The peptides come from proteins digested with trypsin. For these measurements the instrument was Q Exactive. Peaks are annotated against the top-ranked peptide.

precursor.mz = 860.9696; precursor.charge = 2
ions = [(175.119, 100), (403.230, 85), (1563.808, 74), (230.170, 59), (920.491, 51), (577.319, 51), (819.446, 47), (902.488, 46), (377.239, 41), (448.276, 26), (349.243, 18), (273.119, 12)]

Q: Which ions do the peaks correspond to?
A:
ion	m/z
y1	175.119
cleaved tag	230.170
y2-17	273.119
a1	349.243
b1	377.239
y3	403.230
b2	448.276
b3	577.319
b5	819.446
y8	902.488
b6	920.491

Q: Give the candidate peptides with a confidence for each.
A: (+229.16)-FAELETILGDIDR
Posterior probability: 99%

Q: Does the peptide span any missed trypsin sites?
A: Missed cleavages: none.

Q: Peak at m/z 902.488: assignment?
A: For m/z 902.488, the assignment is y8: the last 8 residues (TILGDIDR), charge 1+.

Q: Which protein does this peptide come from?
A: Crooked neck-like protein 1 (CRNKL1, Q9BZJ0), residues 646 to 658.

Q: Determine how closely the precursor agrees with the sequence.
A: A theoretical m/z of 860.9696 puts the error at 0.0 ppm.